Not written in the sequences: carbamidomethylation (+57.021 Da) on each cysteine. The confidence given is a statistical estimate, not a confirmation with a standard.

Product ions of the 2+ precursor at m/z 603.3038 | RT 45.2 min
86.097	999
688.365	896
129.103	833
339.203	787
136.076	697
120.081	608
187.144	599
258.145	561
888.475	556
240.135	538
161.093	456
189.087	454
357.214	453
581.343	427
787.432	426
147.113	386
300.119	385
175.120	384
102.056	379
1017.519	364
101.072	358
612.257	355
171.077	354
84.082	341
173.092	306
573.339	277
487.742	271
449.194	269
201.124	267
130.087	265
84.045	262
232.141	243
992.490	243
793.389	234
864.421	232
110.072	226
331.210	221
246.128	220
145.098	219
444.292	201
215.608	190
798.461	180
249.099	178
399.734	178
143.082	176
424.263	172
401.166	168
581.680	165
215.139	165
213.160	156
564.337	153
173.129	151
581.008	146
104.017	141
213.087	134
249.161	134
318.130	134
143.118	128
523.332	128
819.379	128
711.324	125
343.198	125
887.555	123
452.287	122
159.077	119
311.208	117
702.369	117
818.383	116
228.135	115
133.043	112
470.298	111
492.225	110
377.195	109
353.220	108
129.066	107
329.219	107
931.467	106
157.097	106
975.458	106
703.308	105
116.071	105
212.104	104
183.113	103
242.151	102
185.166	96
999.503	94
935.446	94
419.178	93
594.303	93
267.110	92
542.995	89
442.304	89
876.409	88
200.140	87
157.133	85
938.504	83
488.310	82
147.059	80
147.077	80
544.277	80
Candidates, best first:
- TSETVDEIVGR 0.99
Calculated mass: 1204.5935 Da; Error: -0.4 ppm; Explained intensity: 31%; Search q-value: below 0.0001; Source protein: DUF1015 domain-containing protein (Esi_0040_0083, D7G0D7); Protein's organism: Ectocarpus siliculosus; Observed mass: 1204.593 Da; Order not fixed by the main ion series: T1-S2
Ion assignments: y1 175.120, y2 232.141, y3 331.210, y4 444.292, y5 573.339, y6 688.365, y7 787.432, y8 888.475, y9 1017.519, b2 189.087, b3 318.130, b4 419.178, b2-H2O 171.077, b3-H2O 300.119, b4-H2O 401.166, a2 161.093, precursor-H2O++ 594.303, imm. E-H2O 84.045, imm. L/I 86.097, imm. E 102.056

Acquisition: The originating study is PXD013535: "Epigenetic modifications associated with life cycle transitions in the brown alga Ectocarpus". The sample is from Ectocarpus siliculosus. The study surveys histone post-translational modifications in the brown alga Ectocarpus by mass spectrometry of gel-purified histones. It combines this census with ChIP-seq and RNA-seq of sporophyte and gametophyte generations to relate histone marks to generation-biased gene expression. The deposited runs are identification runs. Recorded for this sample: strain: Ec32; material: histones from isolated nuclei; extract: acid-extracted histones, SDS-PAGE gel band, protease digest. The sample was digested using trypsin. Fragmentation: HCD; instrument: Q Exactive HF-X.